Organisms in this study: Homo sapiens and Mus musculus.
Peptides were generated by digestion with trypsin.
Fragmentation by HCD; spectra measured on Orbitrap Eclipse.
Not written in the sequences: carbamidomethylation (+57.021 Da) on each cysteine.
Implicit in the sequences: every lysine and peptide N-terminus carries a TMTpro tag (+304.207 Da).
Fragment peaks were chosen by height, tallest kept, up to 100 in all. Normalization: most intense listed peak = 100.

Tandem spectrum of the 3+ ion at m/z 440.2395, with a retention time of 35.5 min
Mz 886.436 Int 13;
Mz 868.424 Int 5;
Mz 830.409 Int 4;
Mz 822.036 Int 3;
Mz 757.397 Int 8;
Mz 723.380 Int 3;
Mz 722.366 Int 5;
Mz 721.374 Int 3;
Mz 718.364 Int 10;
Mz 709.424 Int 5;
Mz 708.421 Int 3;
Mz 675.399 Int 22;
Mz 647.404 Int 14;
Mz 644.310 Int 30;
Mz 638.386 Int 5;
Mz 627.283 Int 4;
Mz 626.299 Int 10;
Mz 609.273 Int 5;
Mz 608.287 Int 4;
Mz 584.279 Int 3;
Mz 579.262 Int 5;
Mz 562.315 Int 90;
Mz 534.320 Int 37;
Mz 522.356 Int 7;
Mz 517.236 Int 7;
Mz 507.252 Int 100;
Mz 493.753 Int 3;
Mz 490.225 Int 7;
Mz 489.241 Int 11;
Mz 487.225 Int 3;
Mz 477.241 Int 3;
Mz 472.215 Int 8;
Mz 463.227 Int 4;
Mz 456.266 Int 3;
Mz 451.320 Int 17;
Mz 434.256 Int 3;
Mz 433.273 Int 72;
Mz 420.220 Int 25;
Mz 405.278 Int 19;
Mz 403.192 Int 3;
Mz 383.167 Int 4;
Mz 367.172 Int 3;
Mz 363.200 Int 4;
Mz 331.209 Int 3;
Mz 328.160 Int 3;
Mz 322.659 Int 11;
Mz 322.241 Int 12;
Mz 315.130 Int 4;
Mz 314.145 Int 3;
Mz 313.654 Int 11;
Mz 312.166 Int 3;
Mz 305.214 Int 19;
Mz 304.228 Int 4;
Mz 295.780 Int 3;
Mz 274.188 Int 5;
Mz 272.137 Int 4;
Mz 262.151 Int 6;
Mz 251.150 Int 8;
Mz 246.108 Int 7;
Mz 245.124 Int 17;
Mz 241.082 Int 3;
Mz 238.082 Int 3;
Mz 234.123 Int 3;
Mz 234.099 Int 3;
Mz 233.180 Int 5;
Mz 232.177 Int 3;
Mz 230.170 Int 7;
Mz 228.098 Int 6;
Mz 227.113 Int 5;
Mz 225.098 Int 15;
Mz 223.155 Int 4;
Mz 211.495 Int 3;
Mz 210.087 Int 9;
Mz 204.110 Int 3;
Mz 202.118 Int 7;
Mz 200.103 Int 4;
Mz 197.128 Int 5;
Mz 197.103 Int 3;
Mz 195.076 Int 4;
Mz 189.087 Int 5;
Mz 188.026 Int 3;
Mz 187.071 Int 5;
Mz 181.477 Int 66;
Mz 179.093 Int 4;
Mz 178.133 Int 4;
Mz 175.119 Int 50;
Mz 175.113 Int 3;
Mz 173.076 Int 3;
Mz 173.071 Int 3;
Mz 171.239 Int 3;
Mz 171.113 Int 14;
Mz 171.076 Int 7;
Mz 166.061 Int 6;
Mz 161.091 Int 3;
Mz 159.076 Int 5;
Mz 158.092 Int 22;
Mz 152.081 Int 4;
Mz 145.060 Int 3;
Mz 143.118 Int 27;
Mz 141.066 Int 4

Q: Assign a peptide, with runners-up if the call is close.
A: QELHSGTSR (99%)

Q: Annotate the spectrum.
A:
507.252: y5
562.315: b2
433.273: b1
175.119: y1
534.320: a2
644.310: y6
420.220: y4
675.399: b3
158.092: y1-NH3
405.278: a1
305.214: intact tag
245.124: y2-NH3
225.098: internal-HS
647.404: a3
886.436: y8
322.659: y6^2+
489.241: y5-H2O
313.654: y6-H2O^2+
626.299: y6-H2O
251.150: internal-LH
757.397: y7
246.108: internal-SGT
171.076: internal-TS-H2O
490.225: y5-NH3
262.151: y2
228.098: internal-SGT-H2O
868.424: y8-H2O
159.076: internal-GT
189.087: internal-TS
223.155: internal-LH-CO
383.167: internal-HSGT
363.200: y3
627.283: y6-NH3
141.066: internal-GT-H2O
161.091: internal-TS-CO
403.192: y4-NH3
197.103: internal-HS-CO
145.060: internal-SG
314.145: y6-NH3^2+

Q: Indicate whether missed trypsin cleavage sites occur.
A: The peptide contains none.

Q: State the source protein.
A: Processing of 1, ribonuclease P/MRP family, (S. cerevisiae) (Pop1, Q8K205, Mus musculus), residues 47 to 55.